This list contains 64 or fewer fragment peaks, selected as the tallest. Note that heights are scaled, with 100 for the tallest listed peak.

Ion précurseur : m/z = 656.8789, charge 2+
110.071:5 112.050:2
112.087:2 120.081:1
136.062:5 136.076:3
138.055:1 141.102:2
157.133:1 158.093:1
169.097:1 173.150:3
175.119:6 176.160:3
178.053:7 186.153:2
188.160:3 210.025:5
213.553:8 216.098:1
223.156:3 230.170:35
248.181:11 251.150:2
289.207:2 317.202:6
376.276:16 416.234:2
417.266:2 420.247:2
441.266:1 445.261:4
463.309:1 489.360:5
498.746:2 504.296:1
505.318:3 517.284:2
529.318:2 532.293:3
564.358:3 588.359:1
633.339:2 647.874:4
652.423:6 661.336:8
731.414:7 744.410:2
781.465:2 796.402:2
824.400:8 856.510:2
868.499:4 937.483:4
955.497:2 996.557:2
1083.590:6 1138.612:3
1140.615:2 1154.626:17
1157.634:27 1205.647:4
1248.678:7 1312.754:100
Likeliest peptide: [+229.1629]-SQSEYLK[+229.1629]
Est. probability: 99%
Elemental formula: C53[13C]8H99N11[15N]2O18 | Theoretical neutral mass: 1311.7440 Da | Precursor mass error: -0.6 ppm | Share of listed intensity explained: 56% | Bonds covered: 6 of 6 | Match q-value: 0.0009 | From protein: Golgin subfamily A member 4 (GOLGA4, Q13439) | Location: 518-524 | Organism: Homo sapiens
Fragment annotation:
mz,ion
1312.75,parent
230.17,whole tag
376.28,y(1)
661.34,b(4)
824.40,b(5)
317.20,b(1)
652.42,y(3)
489.36,y(2)
937.48,b(6)
445.26,b(2)
868.50,y(5)
647.87,parent-H2O++
136.08,Imm-Y
532.29,b(3)
289.21,a(1)
796.40,a(5)
633.34,a(4)
417.27,a(2)
996.56,y(6)
781.47,y(4)
504.30,a(3)

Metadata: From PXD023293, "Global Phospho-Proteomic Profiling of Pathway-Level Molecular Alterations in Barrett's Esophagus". Organism: Homo sapiens. Cleaved with trypsin. Acquired on Q Exactive HF-X. Multiply charged fragments may be listed at their singly charged m/z, since the data were charge-deconvoluted.